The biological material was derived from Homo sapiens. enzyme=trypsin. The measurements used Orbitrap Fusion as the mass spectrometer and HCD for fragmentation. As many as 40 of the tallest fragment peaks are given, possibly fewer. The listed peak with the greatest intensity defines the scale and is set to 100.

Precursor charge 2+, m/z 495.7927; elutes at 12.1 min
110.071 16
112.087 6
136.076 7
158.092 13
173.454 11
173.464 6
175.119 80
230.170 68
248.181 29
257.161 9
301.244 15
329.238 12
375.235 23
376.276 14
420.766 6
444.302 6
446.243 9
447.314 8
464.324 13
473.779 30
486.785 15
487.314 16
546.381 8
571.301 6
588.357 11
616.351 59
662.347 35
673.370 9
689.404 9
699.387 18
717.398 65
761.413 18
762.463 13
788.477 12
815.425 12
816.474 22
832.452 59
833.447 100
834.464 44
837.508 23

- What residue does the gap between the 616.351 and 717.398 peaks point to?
  The gap amounts to 101.047; the matching residue is threonine (T) at residue mass 101.048.

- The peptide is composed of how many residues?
  A total of 7 residues.

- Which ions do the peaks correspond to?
  175.119 (y1 +R) | 375.235 (y3 +TV) | 662.347 (y6 +GTE) | 329.238 (b1 +[TMT6plex]-V) | 616.351 (b4 +GTE) | 717.398 (b5 +T) | 816.474 (b6 +V) | 158.092 (y1-NH3) | 257.161 (y2-NH3) | 699.387 (b5-H2O) | 301.244 (a1) | 588.357 (a4) | 689.404 (a5) | 788.477 (a6) | 486.785 (precursor-H2O^2+) | 112.087 (Imm-R-NH3) | 230.170 (intact tag)

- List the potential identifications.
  {"[TMT6plex]-VGTETVR": "99%"}

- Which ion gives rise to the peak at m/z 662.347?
  The annotation at m/z 662.347 is y6, which stands for the last 6 residues (GTETVR), charge 1+.

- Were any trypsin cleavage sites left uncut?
  No missed cleavages.

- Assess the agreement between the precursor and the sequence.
  Since the calculated m/z is 495.7927, the error works out to 0.0 ppm.